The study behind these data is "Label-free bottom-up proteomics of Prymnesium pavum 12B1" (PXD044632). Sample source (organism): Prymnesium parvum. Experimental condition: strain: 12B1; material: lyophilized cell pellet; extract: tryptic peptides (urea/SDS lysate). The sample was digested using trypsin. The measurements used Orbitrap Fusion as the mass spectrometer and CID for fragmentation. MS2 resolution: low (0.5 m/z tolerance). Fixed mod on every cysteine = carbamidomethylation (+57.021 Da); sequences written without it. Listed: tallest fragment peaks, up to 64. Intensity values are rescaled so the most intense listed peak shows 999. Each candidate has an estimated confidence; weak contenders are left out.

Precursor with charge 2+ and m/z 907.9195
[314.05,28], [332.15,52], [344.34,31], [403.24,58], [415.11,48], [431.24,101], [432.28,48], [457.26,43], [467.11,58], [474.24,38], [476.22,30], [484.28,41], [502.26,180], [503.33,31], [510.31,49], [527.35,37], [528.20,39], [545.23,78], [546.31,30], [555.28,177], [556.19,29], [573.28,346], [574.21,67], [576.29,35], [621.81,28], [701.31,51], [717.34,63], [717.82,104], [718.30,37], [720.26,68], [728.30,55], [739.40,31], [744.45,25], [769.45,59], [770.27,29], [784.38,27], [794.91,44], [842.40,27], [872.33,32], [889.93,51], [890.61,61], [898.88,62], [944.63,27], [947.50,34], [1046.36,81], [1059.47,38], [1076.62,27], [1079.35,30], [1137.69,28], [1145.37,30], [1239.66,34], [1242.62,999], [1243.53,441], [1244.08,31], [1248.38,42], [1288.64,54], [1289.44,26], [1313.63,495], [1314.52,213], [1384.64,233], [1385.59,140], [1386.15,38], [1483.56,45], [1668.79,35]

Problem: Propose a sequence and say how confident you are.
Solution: SPFVAAPVCFYGDDAAK (confident)

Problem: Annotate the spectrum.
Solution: 1242.62: y11, 1313.63: y12, 1243.53: y11 isotope, 573.28: b6, 1384.64: y13, 1314.52: y12 isotope, 502.26: b5, 555.28: b6-H2O, 1385.59: y13 isotope, 431.24: b4, 1046.36: y9, 545.23: a6, 574.21: b6 isotope, 898.88: precursor-H2O++, 769.45: b8, 403.24: a4, 332.15: b3, 484.28: b5-H2O, 474.24: a5, 1668.79: b16, 576.29: y6, 1239.66: b11, 739.40: y7, 503.33: b5 isotope, 770.27: b8 isotope, 556.19: b6-H2O isotope, 621.81: y11++, 1076.62: b10

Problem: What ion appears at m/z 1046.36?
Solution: The signal at m/z 1046.36 is annotated y9: the last 9 residues (CFYGDDAAK), charge 1+.

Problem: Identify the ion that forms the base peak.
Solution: The ion y11 accounts for m/z 1242.62: the last 11 residues (PVCFYGDDAAK), charge 1+.

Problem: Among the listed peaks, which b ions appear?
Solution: b3, b4, b5, b6, b8, b10, b11 and b16.

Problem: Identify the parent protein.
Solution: Acetoacetate--CoA ligase (AB1Y20_007478, A0AB34IV47), residues 519 to 535.